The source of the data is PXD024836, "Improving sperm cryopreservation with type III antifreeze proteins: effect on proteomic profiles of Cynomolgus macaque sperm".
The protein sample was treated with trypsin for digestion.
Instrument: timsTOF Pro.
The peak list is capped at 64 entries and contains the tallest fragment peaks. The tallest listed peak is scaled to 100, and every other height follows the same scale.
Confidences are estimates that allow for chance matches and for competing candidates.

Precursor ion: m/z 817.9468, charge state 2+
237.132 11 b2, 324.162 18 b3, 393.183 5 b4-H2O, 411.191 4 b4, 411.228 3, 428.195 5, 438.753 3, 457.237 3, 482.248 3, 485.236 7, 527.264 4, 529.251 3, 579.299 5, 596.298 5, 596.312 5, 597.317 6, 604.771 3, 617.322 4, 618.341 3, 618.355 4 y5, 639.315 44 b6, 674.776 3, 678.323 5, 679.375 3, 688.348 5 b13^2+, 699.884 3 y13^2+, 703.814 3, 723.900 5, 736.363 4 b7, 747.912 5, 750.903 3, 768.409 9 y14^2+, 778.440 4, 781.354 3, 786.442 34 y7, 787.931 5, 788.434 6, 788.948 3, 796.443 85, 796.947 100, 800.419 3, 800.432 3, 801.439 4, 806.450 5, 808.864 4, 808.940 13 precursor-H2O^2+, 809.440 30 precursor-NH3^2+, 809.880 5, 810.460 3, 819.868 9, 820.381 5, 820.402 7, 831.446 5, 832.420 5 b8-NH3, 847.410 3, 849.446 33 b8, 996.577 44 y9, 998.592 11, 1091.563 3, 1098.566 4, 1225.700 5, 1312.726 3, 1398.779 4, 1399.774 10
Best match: VHSSGK[+43.0058]PIPAC[+57.0215]VVLK (0.90)
PTMs: carbamylation on K6 and carbamidomethylation on C11
Monoisotopic mass: 1633.8974 Da
Mass error: -11.2 ppm
Cleavages seen: 9 of 14
Neutral mass: 1633.879 Da